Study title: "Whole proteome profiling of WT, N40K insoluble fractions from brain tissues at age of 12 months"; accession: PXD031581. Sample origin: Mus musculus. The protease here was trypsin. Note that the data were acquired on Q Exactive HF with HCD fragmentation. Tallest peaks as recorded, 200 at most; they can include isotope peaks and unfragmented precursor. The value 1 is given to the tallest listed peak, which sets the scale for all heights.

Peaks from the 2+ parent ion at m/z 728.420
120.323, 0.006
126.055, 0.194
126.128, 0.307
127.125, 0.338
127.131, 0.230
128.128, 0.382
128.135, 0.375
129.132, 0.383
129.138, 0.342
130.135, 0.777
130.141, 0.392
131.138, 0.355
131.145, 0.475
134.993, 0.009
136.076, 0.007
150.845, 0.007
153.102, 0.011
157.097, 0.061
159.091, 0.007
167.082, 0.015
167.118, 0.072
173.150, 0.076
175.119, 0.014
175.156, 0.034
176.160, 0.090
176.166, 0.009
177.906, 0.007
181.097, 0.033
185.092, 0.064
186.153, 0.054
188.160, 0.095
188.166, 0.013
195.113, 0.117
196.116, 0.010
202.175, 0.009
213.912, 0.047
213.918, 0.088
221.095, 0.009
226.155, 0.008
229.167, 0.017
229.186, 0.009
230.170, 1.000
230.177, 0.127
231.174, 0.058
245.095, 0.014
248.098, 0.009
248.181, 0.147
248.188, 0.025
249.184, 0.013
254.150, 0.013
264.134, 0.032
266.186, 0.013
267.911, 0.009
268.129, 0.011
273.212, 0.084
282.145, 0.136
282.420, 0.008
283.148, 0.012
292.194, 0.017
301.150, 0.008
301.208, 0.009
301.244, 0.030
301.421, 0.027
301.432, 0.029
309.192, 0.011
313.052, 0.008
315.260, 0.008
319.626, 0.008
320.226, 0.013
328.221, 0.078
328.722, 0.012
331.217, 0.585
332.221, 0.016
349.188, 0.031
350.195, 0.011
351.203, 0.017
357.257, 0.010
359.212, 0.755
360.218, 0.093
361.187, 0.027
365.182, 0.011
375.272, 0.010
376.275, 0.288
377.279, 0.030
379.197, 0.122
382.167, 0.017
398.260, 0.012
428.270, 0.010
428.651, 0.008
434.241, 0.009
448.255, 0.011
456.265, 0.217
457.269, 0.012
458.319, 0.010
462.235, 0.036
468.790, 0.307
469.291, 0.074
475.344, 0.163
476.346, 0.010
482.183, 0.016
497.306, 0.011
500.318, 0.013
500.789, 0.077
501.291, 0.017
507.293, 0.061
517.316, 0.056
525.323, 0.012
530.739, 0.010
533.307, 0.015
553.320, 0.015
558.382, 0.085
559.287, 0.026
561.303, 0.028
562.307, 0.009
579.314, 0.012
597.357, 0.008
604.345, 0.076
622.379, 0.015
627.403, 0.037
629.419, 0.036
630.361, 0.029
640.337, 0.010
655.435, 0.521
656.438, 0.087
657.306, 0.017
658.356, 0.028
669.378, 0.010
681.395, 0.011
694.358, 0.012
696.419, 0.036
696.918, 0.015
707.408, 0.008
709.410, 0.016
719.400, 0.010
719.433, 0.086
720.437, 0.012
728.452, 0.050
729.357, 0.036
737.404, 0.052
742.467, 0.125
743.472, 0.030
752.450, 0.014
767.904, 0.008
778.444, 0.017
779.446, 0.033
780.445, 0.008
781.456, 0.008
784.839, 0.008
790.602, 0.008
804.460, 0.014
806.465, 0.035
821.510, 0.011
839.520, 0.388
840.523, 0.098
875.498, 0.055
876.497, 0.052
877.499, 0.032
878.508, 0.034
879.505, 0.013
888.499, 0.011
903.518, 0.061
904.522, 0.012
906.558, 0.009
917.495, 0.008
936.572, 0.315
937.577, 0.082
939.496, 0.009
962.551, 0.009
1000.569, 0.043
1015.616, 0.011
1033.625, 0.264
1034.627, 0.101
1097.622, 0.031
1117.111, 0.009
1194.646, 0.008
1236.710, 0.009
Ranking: {"(tmt)-EPPPSPM(ox)VK(tmt)": 0.99}
Modified residues: a TMT 6/10/11-plex tag on the N-terminus, oxidation on M7 and a TMT 6/10/11-plex tag on K9
Chemical formula: C60[13C]8H112N12[15N]2O18S
Calculated monoisotopic mass: 1454.8209 Da
Bond coverage: 8 of 8
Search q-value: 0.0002
Source protein: Arf-GAP with GTPase, ANK repeat and PH domain-containing protein 2 (Agap2, Q3UHD9)
Position in protein: 817-825
Organism: Mus musculus
Residues whose order the peaks leave open: none
What each peak is:
intact tag	230.170
reporter	130.135
b1	359.212
a1	331.217
y4-CH4SO	655.435
reporter	131.145
reporter	130.141
y6-CH4SO	839.520
reporter	129.132
reporter	128.128
reporter	128.135
reporter	131.138
reporter	129.138
reporter	127.125
y7-CH4SO	936.572
y7-CH4SO^2	468.790
reporter	126.128
y1	376.275
y8-CH4SO	1033.625
reporter	127.131
b2	456.265
y2	475.344
internal PPS	282.145
y5-CH4SO	742.467
internal PPPS	379.197
y8-CH4SO M+1	1034.627
y6-CH4SO M+1	840.523
b1 M+1	360.218
y4-CH4SO M+1	656.438
y4	719.433
y3-CH4SO	558.382
y7-CH4SO M+1	937.577
y7^2	500.789
y7-CH4SO^2 M+1	469.291
y6	903.518
intact tag M+1	231.174
b5	737.404
y7	1000.569
parent-CH4SO^2	696.419
y5	806.465
internal PPS-H2O	264.134
y8	1097.622
y1 M+1	377.279
y5-CH4SO M+1	743.472
y7^2 M+1	501.291
a1 M+1	332.221
a5	709.410
y3	622.379
b3	553.320
parent-CH4SO^2 M+1	696.918
y6 M+1	904.522
a3	525.323
b2 M+1	457.269
y4 M+1	720.437
internal PPS M+1	283.148
y2 M+1	476.346
a2	428.270
y2-NH3	458.319
b7-CH4SO	917.495